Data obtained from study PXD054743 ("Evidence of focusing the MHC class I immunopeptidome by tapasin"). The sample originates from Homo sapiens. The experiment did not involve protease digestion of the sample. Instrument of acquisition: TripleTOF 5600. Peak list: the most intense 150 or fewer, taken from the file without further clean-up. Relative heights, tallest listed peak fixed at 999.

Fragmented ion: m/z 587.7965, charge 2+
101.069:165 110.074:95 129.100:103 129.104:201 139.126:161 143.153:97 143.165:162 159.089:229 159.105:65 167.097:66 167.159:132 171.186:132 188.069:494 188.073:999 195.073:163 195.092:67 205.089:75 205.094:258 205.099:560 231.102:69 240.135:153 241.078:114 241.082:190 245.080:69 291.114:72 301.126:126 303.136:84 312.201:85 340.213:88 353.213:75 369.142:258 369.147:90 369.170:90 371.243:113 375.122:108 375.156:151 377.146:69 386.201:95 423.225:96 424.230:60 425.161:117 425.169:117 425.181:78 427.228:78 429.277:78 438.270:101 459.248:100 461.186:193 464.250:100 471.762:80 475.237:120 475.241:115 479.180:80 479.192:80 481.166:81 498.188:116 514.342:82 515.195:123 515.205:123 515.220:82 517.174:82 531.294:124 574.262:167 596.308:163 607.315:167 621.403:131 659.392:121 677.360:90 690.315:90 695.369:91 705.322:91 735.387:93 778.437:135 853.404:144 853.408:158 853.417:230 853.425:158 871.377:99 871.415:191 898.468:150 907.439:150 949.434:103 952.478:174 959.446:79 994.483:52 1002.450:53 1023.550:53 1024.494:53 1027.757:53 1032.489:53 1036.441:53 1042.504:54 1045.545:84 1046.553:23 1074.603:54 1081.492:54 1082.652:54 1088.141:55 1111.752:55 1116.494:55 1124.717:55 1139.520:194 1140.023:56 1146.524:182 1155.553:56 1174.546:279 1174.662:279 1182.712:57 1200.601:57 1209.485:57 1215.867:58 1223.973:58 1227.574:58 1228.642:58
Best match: EEQEKLNVW [very high]
Calculated mass: 1173.5666 Da | Mass error: +10.1 ppm | Bond coverage: 5 of 8 | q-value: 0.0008 | Residues the ladder does not order: E2-E4, L6-N7
Fragment ions: 159.089 = immonium W; 205.099 = y(1); 231.102 = a(2); 241.082 = b(2)-H2O; 369.142 = b(3)-H2O; 386.201 = y(6)-NH3++; 498.188 = b(4)-H2O; 531.294 = y(4); 659.392 = y(5); 853.404 = b(7)-H2O; 871.415 = b(7); 898.468 = y(7)-H2O; 952.478 = b(8)-H2O; 1045.545 = y(8); 1046.553 = y(8) iso1